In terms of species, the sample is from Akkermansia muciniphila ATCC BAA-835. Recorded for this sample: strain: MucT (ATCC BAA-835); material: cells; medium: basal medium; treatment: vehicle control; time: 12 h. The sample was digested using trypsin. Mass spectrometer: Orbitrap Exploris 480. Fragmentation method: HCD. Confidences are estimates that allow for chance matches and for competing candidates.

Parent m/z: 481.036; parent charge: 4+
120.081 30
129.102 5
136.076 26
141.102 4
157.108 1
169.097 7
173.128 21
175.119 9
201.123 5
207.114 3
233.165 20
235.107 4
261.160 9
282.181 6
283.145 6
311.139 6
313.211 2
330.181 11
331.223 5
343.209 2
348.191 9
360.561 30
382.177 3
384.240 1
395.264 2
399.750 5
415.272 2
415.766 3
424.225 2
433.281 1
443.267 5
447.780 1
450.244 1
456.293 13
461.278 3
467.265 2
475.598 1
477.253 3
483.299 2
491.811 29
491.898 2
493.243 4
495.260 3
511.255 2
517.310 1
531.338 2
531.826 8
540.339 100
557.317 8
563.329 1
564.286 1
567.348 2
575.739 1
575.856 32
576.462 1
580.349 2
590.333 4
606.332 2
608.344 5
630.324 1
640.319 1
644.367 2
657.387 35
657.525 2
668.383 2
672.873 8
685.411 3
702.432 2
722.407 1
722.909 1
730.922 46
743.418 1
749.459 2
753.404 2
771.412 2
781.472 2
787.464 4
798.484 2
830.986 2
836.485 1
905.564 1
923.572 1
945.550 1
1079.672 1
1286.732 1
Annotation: y1 +R 175.119, y2 +R 331.223, y4 +PE 557.317, y5 +K 685.411, y5^2 343.209, y6^2 +L 399.750, y7^2 +L 456.293, y8^2 +A 491.811, y9 +P 1079.672, y9^2 540.339, y9^3 360.561, y10^2 +A 575.856, y10^3 384.240, y11^2 +Y 657.387, y12^2 +F 730.922, y13^2 +I 787.464, y14^2 +S 830.986, b2 +IF 261.160, b3 +S 348.191, b4 +I 461.278, b5 +F 608.344, b6 +Y 771.412, y1-H2O 157.108, y2-H2O 313.211, y5-NH3 668.383, y6-NH3 781.472, y7-NH3^2 447.780, y8-NH3^2 483.299, y9-H2O^2 531.338, y9-NH3^2 531.826, y10-NH3^2 567.348, y12-NH3^2 722.407, b3-H2O 330.181, b4-H2O 443.267, b5-H2O 590.333, b6-H2O 753.404, b13-NH3^2 722.909, a2 233.165, a4 433.281, a5 580.349, a6 743.418, int(AP-CO) 141.102, int(AP) 169.097, int(SI-CO) 173.128, int(SI) 201.123, int(FS-CO) 207.114, int(FS) 235.107, int(PAL) 282.181, int(FY-CO) 283.145, int(FY) 311.139, int(FYA) 382.177, int(PALL) 395.264, int(IFY) 424.225, int(FSIF) 495.260, int(SIFY) 511.255, imm. F 120.081, imm. Y 136.076
Top candidate: IFSIFYAPALLKPERR [90%]
Share of listed intensity explained: 90%; Bonds covered: 13 of 15; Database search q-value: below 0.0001; Neutral mass: 1920.115 Da; Residues the ladder does not order: I1-F2, P13-E14